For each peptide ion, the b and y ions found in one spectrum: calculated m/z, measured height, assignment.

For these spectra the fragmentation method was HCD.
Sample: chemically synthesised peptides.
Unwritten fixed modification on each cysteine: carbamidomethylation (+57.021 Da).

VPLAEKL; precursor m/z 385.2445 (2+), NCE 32
mz:132.102, int:17, annotation:y1
mz:197.128, int:14, annotation:b2
mz:260.197, int:50, annotation:y2
mz:287.184, int:1, annotation:y5++
mz:310.213, int:2, annotation:b3
mz:335.710, int:100, annotation:y6++
mz:381.250, int:1, annotation:b4
mz:389.239, int:18, annotation:y3
mz:460.277, int:71, annotation:y4
mz:573.361, int:62, annotation:y5
mz:670.413, int:28, annotation:y6

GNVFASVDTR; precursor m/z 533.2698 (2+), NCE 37
mz:172.072, int:86, annotation:b2
mz:175.119, int:11, annotation:y1
mz:271.140, int:21, annotation:b3
mz:276.167, int:100, annotation:y2
mz:391.194, int:5, annotation:y3
mz:490.262, int:4, annotation:y4
mz:577.294, int:31, annotation:y5
mz:648.331, int:59, annotation:y6
mz:795.400, int:62, annotation:y7
mz:894.468, int:7, annotation:y8

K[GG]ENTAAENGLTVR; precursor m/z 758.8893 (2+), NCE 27
mz:175.119, int:14, annotation:y1
mz:274.187, int:5, annotation:y2
mz:372.188, int:47, annotation:b2
mz:375.235, int:15, annotation:y3
mz:430.235, int:5, annotation:y8++
mz:486.231, int:26, annotation:b3
mz:545.341, int:14, annotation:y5
mz:587.278, int:15, annotation:b4
mz:658.315, int:28, annotation:b5
mz:659.383, int:24, annotation:y6
mz:729.353, int:17, annotation:b6
mz:788.426, int:39, annotation:y7
mz:858.395, int:12, annotation:b7
mz:859.463, int:84, annotation:y8
mz:930.500, int:66, annotation:y9
mz:1031.548, int:51, annotation:y10
mz:1142.544, int:8, annotation:b10
mz:1145.591, int:100, annotation:y11
mz:1274.634, int:30, annotation:y12

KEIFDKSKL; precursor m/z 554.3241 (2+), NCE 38
mz:132.102, int:21, annotation:y1
mz:258.145, int:50, annotation:b2
mz:260.197, int:71, annotation:y2
mz:347.229, int:57, annotation:y3
mz:371.229, int:43, annotation:b3
mz:475.324, int:79, annotation:y4
mz:488.777, int:29, annotation:b8++
mz:518.297, int:21, annotation:b4
mz:590.351, int:50, annotation:y5
mz:633.324, int:57, annotation:b5
mz:737.419, int:100, annotation:y6
mz:761.419, int:21, annotation:b6
mz:848.451, int:43, annotation:b7
mz:850.503, int:86, annotation:y7
mz:979.546, int:71, annotation:y8

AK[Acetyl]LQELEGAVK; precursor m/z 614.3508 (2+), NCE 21
mz:147.113, int:10, annotation:y1
mz:242.150, int:97, annotation:b2
mz:246.181, int:7, annotation:y2
mz:317.218, int:2, annotation:y3
mz:355.234, int:37, annotation:b3
mz:374.240, int:11, annotation:y4
mz:483.293, int:7, annotation:b4
mz:493.779, int:5, annotation:y9++
mz:503.282, int:10, annotation:y5
mz:578.832, int:16, annotation:y10++
mz:612.335, int:8, annotation:b5
mz:616.366, int:13, annotation:y6
mz:725.419, int:6, annotation:b6
mz:745.409, int:21, annotation:y7
mz:854.462, int:5, annotation:b7
mz:873.468, int:51, annotation:y8
mz:911.483, int:1, annotation:b8
mz:982.520, int:6, annotation:b9
mz:986.552, int:100, annotation:y9
mz:1081.589, int:7, annotation:b10

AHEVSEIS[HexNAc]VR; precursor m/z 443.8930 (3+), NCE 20
mz:209.103, int:10, annotation:b2
mz:338.146, int:5, annotation:b3
mz:437.214, int:3, annotation:b4
mz:564.299, int:100, annotation:y3
mz:653.289, int:2, annotation:b6

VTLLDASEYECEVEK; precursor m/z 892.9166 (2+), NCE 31
mz:147.113, int:9, annotation:y1
mz:201.123, int:39, annotation:b2
mz:276.155, int:12, annotation:y2
mz:314.207, int:28, annotation:b3
mz:375.224, int:18, annotation:y3
mz:427.292, int:7, annotation:b4
mz:504.266, int:14, annotation:y4
mz:542.318, int:7, annotation:b5
mz:613.356, int:3, annotation:b6
mz:664.297, int:39, annotation:y5
mz:793.340, int:30, annotation:y6
mz:956.403, int:50, annotation:y7
mz:1085.446, int:31, annotation:y8
mz:1172.478, int:72, annotation:y9
mz:1243.515, int:55, annotation:y10
mz:1358.542, int:100, annotation:y11
mz:1471.626, int:42, annotation:y12
mz:1584.710, int:12, annotation:y13
mz:1685.757, int:3, annotation:y14